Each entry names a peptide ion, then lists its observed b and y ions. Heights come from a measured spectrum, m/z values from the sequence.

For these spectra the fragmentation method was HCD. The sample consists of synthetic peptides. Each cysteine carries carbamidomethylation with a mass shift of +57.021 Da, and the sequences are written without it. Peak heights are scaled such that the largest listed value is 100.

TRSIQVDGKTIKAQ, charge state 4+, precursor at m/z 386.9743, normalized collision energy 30
129.582 1 b2^2+
147.076 59 y1
173.098 1 b3^2+
218.114 36 y2
229.640 1 b4^2+
258.156 37 b2
293.669 7 b5^2+
329.186 5 b9^3+
344.721 10 y6^2+
345.188 95 b3
346.208 49 y3
373.232 50 y7^2+
429.227 2 b8^2+
430.745 71 y8^2+
458.272 100 b4
459.293 39 y4
480.280 48 y9^2+
481.947 2 y13^3+
544.309 6 y10^2+
560.340 63 y5
586.331 41 b5
688.435 5 y6
745.457 10 y7
860.484 11 y8

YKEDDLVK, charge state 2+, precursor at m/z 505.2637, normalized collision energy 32
147.113 35 y1
246.181 13 y2
292.166 14 b2
326.135 1 b5^2+
359.265 11 y3
382.677 2 b6^2+
421.208 4 b3
423.732 41 y7^2+
474.292 10 y4
536.235 4 b4
589.319 15 y5
651.262 8 b5
718.362 100 y6
764.346 11 b6
846.457 25 y7
863.415 6 b7

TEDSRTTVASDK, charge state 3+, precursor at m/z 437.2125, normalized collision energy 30
147.113 25 y1
231.098 10 b2
262.140 7 y2
349.172 6 y3
420.209 10 y4
482.757 58 y9^2+
540.270 100 y10^2+
604.791 38 y11^2+

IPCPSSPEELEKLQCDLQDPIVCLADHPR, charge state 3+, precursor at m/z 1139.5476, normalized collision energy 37
175.119 17 y1
211.144 22 b2
272.172 29 y2
371.175 29 b3
409.231 100 y3
434.708 2 y7^2+
524.258 8 y4
555.260 3 b5
589.311 5 y10^2+
595.295 11 y5
642.292 5 b6
708.379 11 y6
868.409 28 y7
967.478 22 y8
1080.562 5 y9
1177.615 76 y10
1239.556 5 b11
1292.642 15 y11
1420.700 6 y12
1533.784 4 y13
1603.749 2 y27^2+
1648.811 2 y14
1808.842 3 y15

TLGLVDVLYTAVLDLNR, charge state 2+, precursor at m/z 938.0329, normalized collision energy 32
175.119 16 y1
215.139 27 b2
272.160 77 b3
289.162 7 y2
385.245 21 b4
402.246 41 y3
517.273 17 y4
599.340 13 b6
630.357 17 y5
698.408 7 b7
729.425 17 y6
800.462 32 y7
901.510 52 y8
1064.573 100 y9
1177.658 75 y10
1276.726 26 y11
1391.753 70 y12
1490.821 28 y13
1660.927 8 y15

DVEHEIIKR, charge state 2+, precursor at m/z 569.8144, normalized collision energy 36
175.119 56 y1
215.103 26 b2
303.214 14 y2
344.145 2 b3
398.245 88 y6^2+
416.298 27 y3
462.767 21 y7^2+
481.204 14 b4
512.301 10 y8^2+
529.382 60 y4
610.247 24 b5
658.425 100 y5
723.331 11 b6
795.484 63 y6
836.415 2 b7
924.526 43 y7

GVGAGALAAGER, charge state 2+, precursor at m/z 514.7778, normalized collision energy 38
157.097 45 b2
175.119 30 y1
214.119 69 b3
285.156 5 b4
304.162 2 y2
308.674 2 y6^2+
342.177 2 b5
361.183 18 y3
413.214 2 b6
432.220 40 y4
503.257 82 y5
526.298 1 b7
616.341 64 y6
687.378 24 y7
744.400 100 y8
815.437 17 y9
854.437 2 b11
872.458 93 y10

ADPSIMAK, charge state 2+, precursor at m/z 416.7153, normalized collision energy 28
147.113 9 y1
187.071 20 b2
218.150 5 y2
323.683 100 y6^2+
349.190 10 y3
381.197 1 y7^2+
462.274 11 y4
549.307 29 y5
646.359 55 y6
761.386 3 y7

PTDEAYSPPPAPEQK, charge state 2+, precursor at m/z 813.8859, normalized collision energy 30
147.113 10 y1
199.108 15 b2
275.171 6 y2
314.135 22 b3
443.177 30 b4
501.267 45 y4
514.214 28 b5
669.357 17 y6
677.278 10 b6
764.310 16 b7
766.409 32 y7
863.462 100 y8
950.494 34 y9
1113.557 13 y10
1184.595 8 y11

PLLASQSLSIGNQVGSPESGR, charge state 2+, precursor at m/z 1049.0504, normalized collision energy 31
175.119 7 y1
211.144 66 b2
232.140 8 y2
319.172 22 y3
324.228 53 b3
395.265 33 b4
448.215 3 y4
482.297 16 b5
545.268 64 y5
610.356 18 b6
632.300 19 y6
689.321 68 y7
697.388 16 b7
788.390 25 y8
810.472 8 b8
897.504 9 b9
916.448 14 y9
943.982 2 y19^2+
1010.588 4 b10
1030.491 14 y10
1067.609 2 b11
1087.513 100 y11
1181.652 3 b12
1200.597 33 y12
1287.629 81 y13
1309.711 5 b13
1400.713 31 y14
1408.779 5 b14
1487.745 47 y15
1552.833 2 b16
1615.803 16 y16
1702.835 31 y17
1773.873 18 y18
1886.957 5 y19

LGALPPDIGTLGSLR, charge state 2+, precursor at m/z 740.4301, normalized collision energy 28
171.113 3 b2
175.119 1 y1
242.150 20 b3
355.234 5 b4
432.257 1 y4
452.287 1 b5
514.790 3 y10^2+
545.341 1 y5
563.317 100 y11^2+
619.859 3 y12^2+
646.388 1 y6
664.366 1 b7
703.410 3 y7
777.451 1 b8
816.494 3 y8
931.521 2 y9
1028.573 10 y10
1125.626 43 y11
1238.710 1 y12
1366.769 1 y14